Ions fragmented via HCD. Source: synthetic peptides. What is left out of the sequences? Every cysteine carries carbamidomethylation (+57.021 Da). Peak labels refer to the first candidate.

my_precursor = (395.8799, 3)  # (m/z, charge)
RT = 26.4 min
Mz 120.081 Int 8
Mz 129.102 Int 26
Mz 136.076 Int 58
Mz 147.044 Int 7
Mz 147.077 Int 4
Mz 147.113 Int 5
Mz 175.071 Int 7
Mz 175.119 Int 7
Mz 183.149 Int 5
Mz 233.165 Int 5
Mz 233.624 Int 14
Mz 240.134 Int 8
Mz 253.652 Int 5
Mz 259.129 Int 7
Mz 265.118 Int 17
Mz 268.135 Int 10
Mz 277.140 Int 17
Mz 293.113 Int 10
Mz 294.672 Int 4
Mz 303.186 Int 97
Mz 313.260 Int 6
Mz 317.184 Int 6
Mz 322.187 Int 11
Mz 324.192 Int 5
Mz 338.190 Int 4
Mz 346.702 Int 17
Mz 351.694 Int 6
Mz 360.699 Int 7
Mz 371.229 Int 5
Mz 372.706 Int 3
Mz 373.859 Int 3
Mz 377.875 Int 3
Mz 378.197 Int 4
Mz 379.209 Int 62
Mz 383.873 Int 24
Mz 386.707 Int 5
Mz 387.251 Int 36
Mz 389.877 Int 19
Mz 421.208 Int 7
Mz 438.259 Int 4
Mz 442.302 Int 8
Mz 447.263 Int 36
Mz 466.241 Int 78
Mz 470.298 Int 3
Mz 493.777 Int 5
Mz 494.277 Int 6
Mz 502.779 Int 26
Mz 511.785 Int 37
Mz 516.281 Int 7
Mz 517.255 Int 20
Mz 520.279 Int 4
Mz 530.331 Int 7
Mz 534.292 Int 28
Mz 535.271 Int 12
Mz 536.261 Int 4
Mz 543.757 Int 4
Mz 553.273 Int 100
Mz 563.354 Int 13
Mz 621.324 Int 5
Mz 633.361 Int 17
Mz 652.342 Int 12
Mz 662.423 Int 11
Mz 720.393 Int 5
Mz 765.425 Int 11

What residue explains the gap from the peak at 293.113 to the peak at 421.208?
Subtraction gives 128.095, which matches the residue mass of lysine (K) (128.095).

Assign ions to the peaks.
m/z 175.12: y1
m/z 322.19: y2
m/z 379.21: y3
m/z 466.24: y4
m/z 233.62: y4^2
m/z 553.27: y5
m/z 277.14: y5^2
m/z 652.34: y6
m/z 765.43: y7
m/z 447.26: y8^2
m/z 511.79: y9^2
m/z 293.11: b2
m/z 421.21: b3
m/z 534.29: b4
m/z 633.36: b5
m/z 317.18: b5^2
m/z 720.39: b6
m/z 360.70: b6^2
m/z 268.14: y5-H2O^2
m/z 438.26: y8-H2O^2
m/z 502.78: y9-H2O^2
m/z 516.28: b4-H2O
m/z 351.69: b6-H2O^2
m/z 265.12: a2
m/z 389.88: p-H2O^3
m/z 147.08: int. SS-CO
m/z 175.07: int. SS
m/z 371.23: int. EKL
m/z 470.30: int. EKLV
m/z 120.08: F immonium
m/z 136.08: Y immonium

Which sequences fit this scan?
{"YEKLVSSGFR": 0.99}

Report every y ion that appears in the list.
y1, y2, y3, y4, y5, y6, y7, y8 and y9.

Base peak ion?
Peak m/z 553.273 -> y5: the last 5 residues (SSGFR), charge 1+.